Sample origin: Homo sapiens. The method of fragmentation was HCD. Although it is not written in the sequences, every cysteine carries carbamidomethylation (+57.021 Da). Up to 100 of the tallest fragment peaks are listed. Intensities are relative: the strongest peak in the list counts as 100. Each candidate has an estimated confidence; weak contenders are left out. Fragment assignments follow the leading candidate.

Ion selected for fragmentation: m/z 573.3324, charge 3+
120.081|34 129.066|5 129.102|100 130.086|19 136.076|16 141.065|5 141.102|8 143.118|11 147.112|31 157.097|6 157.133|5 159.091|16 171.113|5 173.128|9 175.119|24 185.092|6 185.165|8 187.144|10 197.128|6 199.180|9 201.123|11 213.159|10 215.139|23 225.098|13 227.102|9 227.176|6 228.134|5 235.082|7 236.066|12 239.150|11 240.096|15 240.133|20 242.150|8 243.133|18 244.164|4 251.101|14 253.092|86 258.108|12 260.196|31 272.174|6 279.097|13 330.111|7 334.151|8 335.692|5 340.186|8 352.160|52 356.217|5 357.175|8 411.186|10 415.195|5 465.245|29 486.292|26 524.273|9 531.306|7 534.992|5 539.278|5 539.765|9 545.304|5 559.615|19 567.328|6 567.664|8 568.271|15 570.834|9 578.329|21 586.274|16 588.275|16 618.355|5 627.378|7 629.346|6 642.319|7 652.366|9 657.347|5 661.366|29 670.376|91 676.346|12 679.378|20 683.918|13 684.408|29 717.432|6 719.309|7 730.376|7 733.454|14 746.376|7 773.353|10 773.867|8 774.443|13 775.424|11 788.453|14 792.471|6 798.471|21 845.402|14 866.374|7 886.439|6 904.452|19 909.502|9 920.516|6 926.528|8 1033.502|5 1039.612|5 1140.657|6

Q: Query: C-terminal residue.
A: Lysine, K.

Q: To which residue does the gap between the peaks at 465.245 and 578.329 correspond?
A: The distance between the peaks is 113.084, which fits the residue mass of leucine or isoleucine (L/I), 113.084.

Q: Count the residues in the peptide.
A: Residue count: 15.

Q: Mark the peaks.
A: y1-H2O = 129.102 | y1-NH3 = 130.086 | y1 = 147.112 | int. PS-CO = 157.097 | int. PS = 185.092 | int. VL-CO = 185.165 | int. LT-CO = 187.144 | int. LT-H2O = 197.128 | int. LL-CO = 199.180 | int. VL = 213.159 | int. LT = 215.139 | a2 = 225.098 | int. PE = 227.102 | int. LL = 227.176 | b2-H2O = 235.082 | int. LQ = 242.150 | int. EL = 243.133 | b2 = 253.092 | y2 = 260.196 | b3-H2O = 334.151 | y6(2+) = 335.692 | int. PEL = 340.186 | b3 = 352.160 | int. PSPE = 411.186 | b4 = 465.245 | y4 = 486.292 | int. PSPEL = 524.273 | y14(3+) = 534.992 | precursor-H2O(3+) = 567.328 | precursor-H2O(3+) isotope = 567.664 | y10(2+) = 570.834 | b5 = 578.329 | y11(2+) = 627.378 | y6-H2O = 652.366 | b6-H2O = 661.366 | y6 = 670.376 | b6 = 679.378 | y12(2+) = 683.918 | y13(2+) = 733.454 | b7-H2O = 774.443 | y7 = 798.471 | y8-NH3 = 909.502 | b8 = 920.516 | y8 = 926.528 | y9 = 1039.612 | y10 = 1140.657

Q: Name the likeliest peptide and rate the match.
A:
1. DHVLLTLQKPSPELK (secure)